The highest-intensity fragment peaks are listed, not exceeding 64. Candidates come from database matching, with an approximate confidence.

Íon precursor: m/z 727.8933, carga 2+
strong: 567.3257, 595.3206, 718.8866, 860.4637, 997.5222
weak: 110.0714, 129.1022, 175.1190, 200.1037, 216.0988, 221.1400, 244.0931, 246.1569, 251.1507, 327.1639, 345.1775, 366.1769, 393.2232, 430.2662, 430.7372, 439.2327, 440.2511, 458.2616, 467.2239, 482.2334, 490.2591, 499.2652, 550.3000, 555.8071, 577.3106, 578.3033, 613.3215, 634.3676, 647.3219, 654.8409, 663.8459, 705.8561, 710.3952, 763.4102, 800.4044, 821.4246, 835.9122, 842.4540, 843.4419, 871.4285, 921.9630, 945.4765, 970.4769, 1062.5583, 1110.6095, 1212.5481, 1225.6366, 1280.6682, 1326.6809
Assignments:
860.4637,y8
595.3206,b5
997.5222,y9
567.3257,a5
718.8866,precursor-H2O^2
663.8459,y12^2
499.2652,y9^2
1110.6095,y10
577.3106,b5-H2O
634.3676,y6
613.3215,y11^2
458.2616,b4
345.1775,b3
110.0714,immonium H
175.1190,y1
251.1507,int LH
366.1769,int DLH
555.8071,y10^2
763.4102,y7
1225.6366,y11
430.2662,a4
467.2239,int TDLH
1326.6809,y12
440.2511,b4-H2O
843.4419,y8-NH3
1280.6682,b12
654.8409,y12-H2O^2
490.2591,y9-H2O^2
430.7372,y8^2
1062.5583,b10
393.2232,y3
842.4540,y8-H2O
327.1639,b3-H2O
246.1569,y2
Best match: KTDLHPEGAIFAR (confident, 99%)
PTMs: none | Formula: C65H103N19O19 | Theoretical neutral mass: 1453.7678 Da | Share of listed intensity explained: 89% | Bonds covered: 10 of 12 | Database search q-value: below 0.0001 | From protein: Beta-Ala-His dipeptidase (Celly_1612, F0RA92) | Position in protein: 109-121 | Species: Cellulophaga lytica | Residues whose order the peaks leave open: G8-I10

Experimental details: Species listed for the study: Cellulophaga lytica and Pseudosulfitobacter pseudonitzschiae. The sample: material: cells from agar colonies; medium: RMAR agar (1.2% agar). The digesting enzyme was trypsin. The measurements used Orbitrap Exploris 480 as the mass spectrometer and HCD for fragmentation.